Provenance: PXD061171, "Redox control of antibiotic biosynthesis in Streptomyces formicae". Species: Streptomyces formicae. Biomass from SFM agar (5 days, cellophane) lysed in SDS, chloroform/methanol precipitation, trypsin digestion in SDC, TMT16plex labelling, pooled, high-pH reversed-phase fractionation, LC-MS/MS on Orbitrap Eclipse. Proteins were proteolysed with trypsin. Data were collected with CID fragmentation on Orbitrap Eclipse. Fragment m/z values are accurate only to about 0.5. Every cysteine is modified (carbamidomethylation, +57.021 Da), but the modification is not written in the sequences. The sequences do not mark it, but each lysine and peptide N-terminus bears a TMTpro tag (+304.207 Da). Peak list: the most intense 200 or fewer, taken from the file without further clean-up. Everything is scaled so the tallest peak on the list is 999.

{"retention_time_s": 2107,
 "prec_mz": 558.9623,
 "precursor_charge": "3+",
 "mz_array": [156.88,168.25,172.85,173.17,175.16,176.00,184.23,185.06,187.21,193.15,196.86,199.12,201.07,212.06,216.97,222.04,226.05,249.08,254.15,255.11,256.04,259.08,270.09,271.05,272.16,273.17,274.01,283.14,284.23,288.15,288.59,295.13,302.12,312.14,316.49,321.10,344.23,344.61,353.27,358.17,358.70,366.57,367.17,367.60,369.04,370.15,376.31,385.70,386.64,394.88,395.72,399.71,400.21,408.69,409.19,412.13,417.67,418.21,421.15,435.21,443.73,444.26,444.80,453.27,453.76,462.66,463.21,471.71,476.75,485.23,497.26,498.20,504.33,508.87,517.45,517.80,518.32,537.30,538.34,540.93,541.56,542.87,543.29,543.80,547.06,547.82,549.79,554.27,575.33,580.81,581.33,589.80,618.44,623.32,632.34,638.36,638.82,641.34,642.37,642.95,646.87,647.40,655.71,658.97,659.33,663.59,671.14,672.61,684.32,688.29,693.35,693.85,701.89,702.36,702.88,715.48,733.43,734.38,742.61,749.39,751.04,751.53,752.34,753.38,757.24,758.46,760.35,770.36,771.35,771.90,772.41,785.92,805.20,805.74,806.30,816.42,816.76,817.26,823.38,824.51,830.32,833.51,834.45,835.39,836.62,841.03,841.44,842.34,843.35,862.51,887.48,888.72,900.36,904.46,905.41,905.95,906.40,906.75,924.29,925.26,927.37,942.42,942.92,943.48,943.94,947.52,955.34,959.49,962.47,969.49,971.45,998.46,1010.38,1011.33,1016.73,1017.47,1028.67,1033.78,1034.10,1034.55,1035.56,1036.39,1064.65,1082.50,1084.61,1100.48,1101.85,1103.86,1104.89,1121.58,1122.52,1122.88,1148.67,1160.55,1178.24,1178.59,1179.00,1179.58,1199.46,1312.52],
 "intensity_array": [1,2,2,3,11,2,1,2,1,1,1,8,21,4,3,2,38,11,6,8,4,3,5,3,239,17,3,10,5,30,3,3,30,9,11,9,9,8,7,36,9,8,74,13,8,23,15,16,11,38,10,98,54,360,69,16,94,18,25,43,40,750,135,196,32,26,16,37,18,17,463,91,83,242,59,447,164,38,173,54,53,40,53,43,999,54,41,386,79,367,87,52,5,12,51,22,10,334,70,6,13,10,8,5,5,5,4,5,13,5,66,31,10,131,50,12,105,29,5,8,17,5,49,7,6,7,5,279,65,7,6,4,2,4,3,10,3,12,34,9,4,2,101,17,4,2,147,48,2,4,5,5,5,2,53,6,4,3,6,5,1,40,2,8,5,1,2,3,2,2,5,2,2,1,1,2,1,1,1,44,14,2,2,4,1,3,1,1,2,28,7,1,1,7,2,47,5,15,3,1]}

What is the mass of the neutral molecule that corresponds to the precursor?
1673.865 Da [(m/z − 1.00728) × 3].

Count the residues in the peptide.
15 residues.

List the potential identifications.
AGAAGTTAESGPQPR (prob. 0.99)

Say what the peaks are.
272.16 = y2 | 400.21 = y3 | 497.26 = y4 | 554.27 = y5 | 641.34 = y6 | 770.36 = y7 | 841.44 = y8 | 421.15 = y8²⁺ | 942.42 = y9 | 471.71 = y9²⁺ | 504.33 = b3 | 575.33 = b4 | 632.34 = b5 | 733.43 = b6 | 834.45 = b7 | 417.67 = b7²⁺ | 905.41 = b8 | 453.27 = b8²⁺ | 1034.55 = b9 | 517.80 = b9²⁺ | 1121.58 = b10 | 1178.59 = b11 | 589.80 = b11²⁺ | 638.36 = b12²⁺ | 702.36 = b13²⁺ | 537.30 = y5-NH3 | 752.34 = y7-H2O | 823.38 = y8-H2O | 408.69 = b7-H2O²⁺ | 444.26 = b8-H2O²⁺ | 508.87 = b9-H2O²⁺ | 580.81 = b11-H2O²⁺ | 693.35 = b13-H2O²⁺ | 498.20 = y4 isotope | 642.37 = y6 isotope | 734.38 = b6 isotope | 753.38 = y7-H2O isotope | 771.35 = y7 isotope | 824.51 = y8-H2O isotope | 835.39 = b7 isotope | 842.34 = y8 isotope | 1035.56 = b9 isotope | 1122.52 = b10 isotope

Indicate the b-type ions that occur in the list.
b3, b4, b5, b6, b7, b8, b9, b10, b11, b12 and b13.